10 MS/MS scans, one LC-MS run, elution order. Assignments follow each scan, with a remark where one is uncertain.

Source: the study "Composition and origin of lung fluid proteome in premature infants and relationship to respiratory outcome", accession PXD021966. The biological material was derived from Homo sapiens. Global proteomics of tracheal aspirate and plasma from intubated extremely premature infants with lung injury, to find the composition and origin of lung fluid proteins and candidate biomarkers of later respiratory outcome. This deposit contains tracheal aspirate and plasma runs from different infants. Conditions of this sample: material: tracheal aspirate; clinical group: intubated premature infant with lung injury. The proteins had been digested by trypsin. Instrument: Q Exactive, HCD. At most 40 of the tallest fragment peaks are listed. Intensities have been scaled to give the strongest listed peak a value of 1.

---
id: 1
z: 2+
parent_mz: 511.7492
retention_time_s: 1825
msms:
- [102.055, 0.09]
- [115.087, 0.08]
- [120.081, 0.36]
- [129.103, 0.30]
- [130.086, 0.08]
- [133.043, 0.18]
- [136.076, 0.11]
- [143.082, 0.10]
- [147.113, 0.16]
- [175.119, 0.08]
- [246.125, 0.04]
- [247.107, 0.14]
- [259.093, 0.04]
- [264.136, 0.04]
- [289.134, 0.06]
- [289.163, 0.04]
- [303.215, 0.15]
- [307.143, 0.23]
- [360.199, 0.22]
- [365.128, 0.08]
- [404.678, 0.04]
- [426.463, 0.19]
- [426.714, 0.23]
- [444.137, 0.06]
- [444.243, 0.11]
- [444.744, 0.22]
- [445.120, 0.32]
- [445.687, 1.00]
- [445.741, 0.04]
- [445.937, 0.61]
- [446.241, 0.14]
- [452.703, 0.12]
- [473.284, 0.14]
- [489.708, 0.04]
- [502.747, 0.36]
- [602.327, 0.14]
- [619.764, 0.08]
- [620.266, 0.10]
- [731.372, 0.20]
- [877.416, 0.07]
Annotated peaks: Imm-E = 102.06 | Imm-Y = 136.08 | y1 = 175.12 | a2 = 264.14 | y2 = 289.16 | y3 = 360.20 | y4 = 473.28 | precursor-H2O 2+ = 502.75 | y5 = 602.33 | y6 = 731.37 | y7-NH3 = 877.42
Peptide matches:
1. QYEEIANR: 0.99
Mass error: +1.0 ppm; Backbone bonds with an ion: 6 of 7; Organism: Homo sapiens; Peptide ends: one end was not made by the enzyme

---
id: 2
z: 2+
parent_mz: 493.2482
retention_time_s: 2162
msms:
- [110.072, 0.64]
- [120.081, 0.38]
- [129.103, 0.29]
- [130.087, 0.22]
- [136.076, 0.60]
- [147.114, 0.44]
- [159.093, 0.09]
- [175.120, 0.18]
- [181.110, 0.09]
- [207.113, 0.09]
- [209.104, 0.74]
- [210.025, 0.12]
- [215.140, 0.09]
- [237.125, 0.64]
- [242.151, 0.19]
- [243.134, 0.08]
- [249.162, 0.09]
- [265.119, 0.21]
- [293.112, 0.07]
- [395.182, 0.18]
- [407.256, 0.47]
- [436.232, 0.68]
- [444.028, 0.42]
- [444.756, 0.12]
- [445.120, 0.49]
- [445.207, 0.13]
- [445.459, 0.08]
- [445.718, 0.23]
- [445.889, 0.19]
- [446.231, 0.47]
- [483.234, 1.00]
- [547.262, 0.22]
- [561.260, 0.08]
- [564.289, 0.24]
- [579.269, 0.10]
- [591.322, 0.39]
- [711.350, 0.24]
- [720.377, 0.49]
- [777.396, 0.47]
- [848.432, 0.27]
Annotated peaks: Imm-H = 110.07 | y1-H2O = 129.10 | y1-NH3 = 130.09 | Imm-Y = 136.08 | y1 = 147.11 | Imm-W = 159.09 | a2 = 181.11 | b2 = 209.10 | b3 = 395.18 | internal PSPY = 445.21 | b5-H2O = 561.26 | b5 = 579.27 | y5 = 591.32 | y6 = 777.40 | y7 = 848.43
Peptide matches:
1. HAWPSPYK: 0.99
Mass error: +0.1 ppm; Backbone bonds with an ion: 5 of 7; Organism: Homo sapiens; Peptide ends: one end was not made by the enzyme

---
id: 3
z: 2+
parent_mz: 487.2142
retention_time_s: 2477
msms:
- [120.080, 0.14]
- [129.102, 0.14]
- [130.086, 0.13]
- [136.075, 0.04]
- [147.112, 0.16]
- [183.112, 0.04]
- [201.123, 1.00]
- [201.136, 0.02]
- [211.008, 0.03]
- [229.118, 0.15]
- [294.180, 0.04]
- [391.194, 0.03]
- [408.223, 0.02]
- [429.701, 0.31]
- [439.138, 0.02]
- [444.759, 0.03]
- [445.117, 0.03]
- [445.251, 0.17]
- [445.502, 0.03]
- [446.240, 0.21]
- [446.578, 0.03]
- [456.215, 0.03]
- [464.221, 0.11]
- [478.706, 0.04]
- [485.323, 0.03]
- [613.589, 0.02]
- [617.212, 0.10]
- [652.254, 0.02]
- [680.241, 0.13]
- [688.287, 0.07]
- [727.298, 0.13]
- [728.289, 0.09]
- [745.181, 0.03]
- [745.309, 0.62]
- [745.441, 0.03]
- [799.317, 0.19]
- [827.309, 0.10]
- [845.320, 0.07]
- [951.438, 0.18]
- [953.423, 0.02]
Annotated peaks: Imm-F = 120.08 | y1-H2O = 129.10 | y1-NH3 = 130.09 | y1 = 147.11 | a2 = 201.12 | b2 = 229.12 | y2 = 294.18 | y3-NH3 = 391.19 | y3 = 408.22 | y7 2+ = 429.70 | a6 = 652.25 | b6 = 680.24 | y5 = 688.29 | y6-H2O = 727.30 | y6-NH3 = 728.29 | y6 = 745.31 | a7 = 799.32 | b7 = 827.31
Peptide matches:
1. DLGEENFK, carrying a sodium ion in place of a proton (+21.982 Da) at an undetermined site: 0.90
Organism: Homo sapiens

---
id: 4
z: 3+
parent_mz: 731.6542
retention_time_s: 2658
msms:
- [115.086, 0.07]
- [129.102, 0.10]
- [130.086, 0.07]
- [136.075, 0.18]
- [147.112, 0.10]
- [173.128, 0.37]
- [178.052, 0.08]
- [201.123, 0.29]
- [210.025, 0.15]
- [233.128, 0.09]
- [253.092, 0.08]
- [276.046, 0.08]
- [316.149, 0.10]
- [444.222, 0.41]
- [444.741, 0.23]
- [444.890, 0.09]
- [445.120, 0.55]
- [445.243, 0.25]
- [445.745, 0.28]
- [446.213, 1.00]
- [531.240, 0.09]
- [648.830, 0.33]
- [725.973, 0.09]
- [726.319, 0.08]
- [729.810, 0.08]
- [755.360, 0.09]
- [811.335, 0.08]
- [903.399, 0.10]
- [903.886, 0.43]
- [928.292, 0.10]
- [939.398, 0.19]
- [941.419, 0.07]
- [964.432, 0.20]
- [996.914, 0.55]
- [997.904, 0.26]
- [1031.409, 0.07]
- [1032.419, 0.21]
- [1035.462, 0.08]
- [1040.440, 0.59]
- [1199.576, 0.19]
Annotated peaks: none made
Peptide matches: unknown

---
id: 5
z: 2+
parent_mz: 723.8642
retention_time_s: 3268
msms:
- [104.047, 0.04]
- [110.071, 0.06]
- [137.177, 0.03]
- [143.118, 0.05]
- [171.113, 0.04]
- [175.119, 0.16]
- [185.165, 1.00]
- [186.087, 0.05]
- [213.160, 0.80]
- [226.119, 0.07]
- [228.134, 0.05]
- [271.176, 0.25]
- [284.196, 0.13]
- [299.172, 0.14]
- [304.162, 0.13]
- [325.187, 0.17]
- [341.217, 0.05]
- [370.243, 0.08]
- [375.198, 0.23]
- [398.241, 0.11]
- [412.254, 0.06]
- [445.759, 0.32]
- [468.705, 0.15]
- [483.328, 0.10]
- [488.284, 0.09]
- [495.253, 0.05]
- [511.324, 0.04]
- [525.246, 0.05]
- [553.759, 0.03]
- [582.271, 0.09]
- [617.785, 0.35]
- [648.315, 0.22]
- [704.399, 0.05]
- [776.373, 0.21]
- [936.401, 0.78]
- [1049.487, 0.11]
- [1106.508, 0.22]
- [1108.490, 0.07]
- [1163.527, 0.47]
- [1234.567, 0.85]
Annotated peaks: internal VA-CO = 143.12 | internal VA = 171.11 | y1 = 175.12 | a2 = 185.17 | internal AGG = 186.09 | b2 = 213.16 | internal VAG = 228.13 | b3 = 284.20 | internal AGGI = 299.17 | y2 = 304.16 | b4 = 341.22 | a5 = 370.24 | y3 = 375.20 | b5 = 398.24 | y7 2+ = 468.71 | a6 = 483.33 | y4 = 488.28 | b6 = 511.32 | y8 2+ = 525.25 | y9 2+ = 553.76 | y10 2+ = 582.27 | y11 2+ = 617.79 | y5 = 648.32 | y6 = 776.37 | y7 = 936.40 | y8 = 1049.49 | y9 = 1106.51 | y10 = 1163.53 | y11 = 1234.57
Peptide matches:
1. LVAGGIC(cam)QC(cam)LAER: 0.99
Mass error: +1.3 ppm; Backbone bonds with an ion: 11 of 12; Organism: Homo sapiens; Peptide ends: one end was not made by the enzyme

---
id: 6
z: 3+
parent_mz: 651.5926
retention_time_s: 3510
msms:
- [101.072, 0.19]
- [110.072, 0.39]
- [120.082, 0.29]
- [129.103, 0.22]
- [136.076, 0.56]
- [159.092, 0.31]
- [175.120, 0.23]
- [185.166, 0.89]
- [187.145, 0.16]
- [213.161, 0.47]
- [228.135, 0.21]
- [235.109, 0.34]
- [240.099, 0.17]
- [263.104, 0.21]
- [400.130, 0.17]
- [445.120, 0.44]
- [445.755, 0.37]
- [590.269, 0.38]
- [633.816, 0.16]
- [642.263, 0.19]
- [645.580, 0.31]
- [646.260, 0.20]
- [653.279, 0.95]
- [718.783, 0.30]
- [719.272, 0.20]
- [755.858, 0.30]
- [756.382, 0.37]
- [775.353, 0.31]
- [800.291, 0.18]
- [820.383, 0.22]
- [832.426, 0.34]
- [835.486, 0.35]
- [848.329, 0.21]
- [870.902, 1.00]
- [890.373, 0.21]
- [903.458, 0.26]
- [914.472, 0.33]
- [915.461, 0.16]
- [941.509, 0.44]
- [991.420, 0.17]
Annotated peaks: Imm-Q = 101.07 | Imm-Y = 136.08 | Imm-W = 159.09 | y1 = 175.12 | b2-H2O = 240.10 | b3-H2O = 400.13 | y4 = 590.27 | precursor-H2O 3+ = 645.58 | y11 2+ = 718.78 | y6 = 775.35 | y13 2+ = 848.33 | y7 = 890.37 | y8 = 991.42
Peptide matches:
1. EQC(cam)VEMYTDGQWNDR + a sodium ion in place of a proton (+21.982 Da) (site open): 0.90

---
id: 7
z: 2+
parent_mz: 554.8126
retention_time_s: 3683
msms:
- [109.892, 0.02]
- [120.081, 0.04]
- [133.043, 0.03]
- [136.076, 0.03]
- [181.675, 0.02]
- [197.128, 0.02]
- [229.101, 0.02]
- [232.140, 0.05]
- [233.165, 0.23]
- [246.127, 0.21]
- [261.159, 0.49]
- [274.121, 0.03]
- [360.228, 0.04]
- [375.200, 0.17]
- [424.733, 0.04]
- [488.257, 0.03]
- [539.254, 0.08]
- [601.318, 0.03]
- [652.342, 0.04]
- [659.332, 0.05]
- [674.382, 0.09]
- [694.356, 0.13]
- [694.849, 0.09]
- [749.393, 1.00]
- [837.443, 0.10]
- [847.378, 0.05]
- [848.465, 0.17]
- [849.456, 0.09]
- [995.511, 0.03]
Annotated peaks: Imm-F = 120.08 | Imm-Y = 136.08 | internal VP = 197.13 | a2 = 233.17 | b2 = 261.16 | b3 = 360.23 | y6 2+ = 375.20 | y7 2+ = 424.73 | y4 = 539.25 | y5 = 652.34 | y6 = 749.39 | y7 = 848.47
Peptide matches:
1. IFVPLSNYR: 0.99
Mass error: +2.7 ppm; Backbone bonds with an ion: 4 of 8; Organism: Homo sapiens; Peptide ends: one end was not made by the enzyme

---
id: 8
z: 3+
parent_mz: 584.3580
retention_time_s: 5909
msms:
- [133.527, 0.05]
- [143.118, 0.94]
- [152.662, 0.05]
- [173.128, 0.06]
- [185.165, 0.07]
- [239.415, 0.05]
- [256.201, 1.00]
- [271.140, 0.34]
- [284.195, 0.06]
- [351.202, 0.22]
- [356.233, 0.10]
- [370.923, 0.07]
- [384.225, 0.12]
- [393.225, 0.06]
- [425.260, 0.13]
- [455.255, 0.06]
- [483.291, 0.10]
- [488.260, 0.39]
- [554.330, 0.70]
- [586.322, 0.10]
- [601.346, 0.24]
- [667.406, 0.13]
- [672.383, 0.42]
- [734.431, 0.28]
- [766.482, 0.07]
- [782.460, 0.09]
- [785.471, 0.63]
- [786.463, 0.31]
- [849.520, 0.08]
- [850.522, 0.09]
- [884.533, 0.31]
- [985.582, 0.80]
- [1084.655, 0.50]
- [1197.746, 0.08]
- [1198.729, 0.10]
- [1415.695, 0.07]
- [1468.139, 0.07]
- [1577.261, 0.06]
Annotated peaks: a1 = 143.12 | a2 = 256.20 | internal GNV = 271.14 | b2 = 284.20 | y3 = 351.20 | internal LGNV = 384.23 | b4 = 455.26 | y4 = 488.26 | b5 = 554.33 | y5 = 601.35 | b6 = 667.41 | y6 = 672.38 | y14 2+ = 734.43 | b7 = 766.48 | y15-NH3 2+ = 782.46 | y7 = 785.47 | b8-H2O = 849.52 | b8-H2O iso1 = 850.52 | y8 = 884.53 | y9 = 985.58 | y10 = 1084.66 | y11 = 1197.75
Peptide matches:
1. (cam)-LLGNVLVTVLAIHFGK: 0.70

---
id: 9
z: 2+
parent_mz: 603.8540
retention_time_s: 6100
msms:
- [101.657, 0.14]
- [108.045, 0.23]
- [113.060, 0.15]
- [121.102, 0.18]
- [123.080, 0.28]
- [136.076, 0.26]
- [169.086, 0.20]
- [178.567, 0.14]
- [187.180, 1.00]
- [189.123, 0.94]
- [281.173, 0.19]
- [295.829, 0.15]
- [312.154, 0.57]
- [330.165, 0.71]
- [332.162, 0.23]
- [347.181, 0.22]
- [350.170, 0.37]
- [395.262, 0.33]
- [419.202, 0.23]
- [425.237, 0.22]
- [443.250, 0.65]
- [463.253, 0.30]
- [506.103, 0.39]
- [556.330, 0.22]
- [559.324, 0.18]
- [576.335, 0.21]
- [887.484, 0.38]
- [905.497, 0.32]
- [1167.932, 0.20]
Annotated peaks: Imm-Y = 136.08 | y2 = 189.12 | internal LDT-H2O = 312.15 | internal LDT = 330.17 | b3-H2O = 332.16 | b3 = 350.17 | internal LLDT = 443.25 | b4 = 463.25 | b5 = 576.34 | b8-H2O = 887.48 | b8 = 905.50
Peptide matches:
1. YSVILLDTLLG: 0.99
Mass error: +2.2 ppm; Backbone bonds with an ion: 5 of 10; Organism: Homo sapiens; Peptide ends: one end was not made by the enzyme

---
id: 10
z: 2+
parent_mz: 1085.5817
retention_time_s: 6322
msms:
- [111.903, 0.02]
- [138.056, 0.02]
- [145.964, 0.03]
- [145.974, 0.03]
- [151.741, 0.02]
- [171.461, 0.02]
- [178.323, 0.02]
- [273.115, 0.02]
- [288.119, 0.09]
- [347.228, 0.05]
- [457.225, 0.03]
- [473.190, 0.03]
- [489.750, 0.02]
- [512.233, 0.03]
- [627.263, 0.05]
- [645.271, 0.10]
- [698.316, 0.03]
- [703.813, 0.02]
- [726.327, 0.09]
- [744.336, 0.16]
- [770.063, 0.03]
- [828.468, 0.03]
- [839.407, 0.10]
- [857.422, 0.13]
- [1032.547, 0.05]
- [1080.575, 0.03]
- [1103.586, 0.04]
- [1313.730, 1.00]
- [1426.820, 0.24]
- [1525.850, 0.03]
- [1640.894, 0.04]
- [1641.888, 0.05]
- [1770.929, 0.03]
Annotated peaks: b3 = 288.12 | y3 = 347.23 | internal LEDV = 457.23 | internal DLED = 473.19 | b5-H2O = 512.23 | b6-H2O = 627.26 | b6 = 645.27 | b7-H2O = 726.33 | b7 = 744.34 | b8-H2O = 839.41 | b8 = 857.42 | y9 = 1032.55 | y10 = 1103.59 | y12 = 1313.73 | y13 = 1426.82 | y15 = 1640.89 | y15 iso1 = 1641.89
Peptide matches:
1. TADLEDVLPLAEDITNILSK: 0.90
Mass error: +3.3 ppm; Backbone bonds with an ion: 8 of 19; Organism: Homo sapiens; Peptide ends: one end was not made by the enzyme